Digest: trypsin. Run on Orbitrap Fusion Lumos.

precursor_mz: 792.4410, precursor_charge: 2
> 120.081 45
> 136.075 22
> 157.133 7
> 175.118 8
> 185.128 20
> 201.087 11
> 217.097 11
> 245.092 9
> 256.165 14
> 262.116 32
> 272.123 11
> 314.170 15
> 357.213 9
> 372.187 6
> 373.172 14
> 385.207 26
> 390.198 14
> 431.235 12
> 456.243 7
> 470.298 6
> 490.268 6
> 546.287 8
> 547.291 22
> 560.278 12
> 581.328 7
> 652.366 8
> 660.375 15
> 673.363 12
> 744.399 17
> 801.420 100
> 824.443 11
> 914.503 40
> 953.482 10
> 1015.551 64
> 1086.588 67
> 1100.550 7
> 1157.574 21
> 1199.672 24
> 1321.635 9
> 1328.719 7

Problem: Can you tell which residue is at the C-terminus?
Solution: The residue is arginine (R).

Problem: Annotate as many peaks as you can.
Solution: 175.12 = y1 +R; 431.24 = y3 +QQ; 560.28 = y4 +E; 673.36 = y5 +L; 744.40 = y6 +A; 801.42 = y7 +G; 914.50 = y8 +L; 1015.55 = y9 +T; 1086.59 = y10 +A; 1199.67 = y11 +L; 1328.72 = y12 +E; 185.13 = b2 +LA; 256.17 = b3 +A; 385.21 = b4 +E; 652.37 = b7-H2O; 157.13 = a2; 357.21 = a4; 201.09 = int(AE); 272.12 = int(AAE); 314.17 = int(AEL)

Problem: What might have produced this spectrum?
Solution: LAAELATLGALEQQR (confidence 0.99)

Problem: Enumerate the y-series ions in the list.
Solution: y1, y3, y4, y5, y6, y7, y8, y9, y10, y11 and y12.

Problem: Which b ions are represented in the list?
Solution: b2, b3 and b4.

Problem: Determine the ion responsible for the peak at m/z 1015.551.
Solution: m/z: 1015.551 | Ion: y9 | Description: the last 9 residues (TLGALEQQR), charge 1+